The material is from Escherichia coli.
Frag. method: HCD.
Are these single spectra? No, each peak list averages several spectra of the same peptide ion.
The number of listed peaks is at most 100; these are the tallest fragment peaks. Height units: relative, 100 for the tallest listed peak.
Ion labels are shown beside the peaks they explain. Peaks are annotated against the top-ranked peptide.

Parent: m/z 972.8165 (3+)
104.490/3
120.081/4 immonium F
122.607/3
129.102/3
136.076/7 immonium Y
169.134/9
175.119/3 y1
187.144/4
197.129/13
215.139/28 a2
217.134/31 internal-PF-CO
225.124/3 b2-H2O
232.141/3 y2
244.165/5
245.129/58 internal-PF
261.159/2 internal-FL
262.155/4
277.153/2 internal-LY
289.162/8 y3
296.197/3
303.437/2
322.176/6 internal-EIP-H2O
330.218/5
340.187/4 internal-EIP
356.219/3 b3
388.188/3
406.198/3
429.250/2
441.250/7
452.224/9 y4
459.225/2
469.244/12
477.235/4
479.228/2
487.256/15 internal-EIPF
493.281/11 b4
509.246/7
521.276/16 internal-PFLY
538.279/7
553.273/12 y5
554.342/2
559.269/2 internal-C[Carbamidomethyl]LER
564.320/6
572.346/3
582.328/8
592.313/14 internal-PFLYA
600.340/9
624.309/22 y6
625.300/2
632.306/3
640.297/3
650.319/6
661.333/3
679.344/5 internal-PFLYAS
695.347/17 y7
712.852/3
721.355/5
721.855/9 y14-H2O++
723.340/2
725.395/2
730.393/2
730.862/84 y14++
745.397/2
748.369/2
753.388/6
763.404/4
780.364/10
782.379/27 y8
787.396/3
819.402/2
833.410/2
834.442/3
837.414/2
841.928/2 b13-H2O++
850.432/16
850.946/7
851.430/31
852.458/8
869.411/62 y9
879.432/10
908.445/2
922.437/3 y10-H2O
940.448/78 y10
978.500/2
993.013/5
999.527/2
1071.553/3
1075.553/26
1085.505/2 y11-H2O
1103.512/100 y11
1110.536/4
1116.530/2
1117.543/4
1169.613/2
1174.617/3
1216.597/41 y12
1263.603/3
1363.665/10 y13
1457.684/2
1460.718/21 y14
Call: ELLHYC[Carbamidomethyl]LEREIPFLYASSAATYGGR
ID confidence: near certain
Close rivals: none close
Monoisotopic mass: 2915.4276 Da | Cleavages seen: 16 of 24 | Residues the ladder does not order: E1-L3, Y5-I11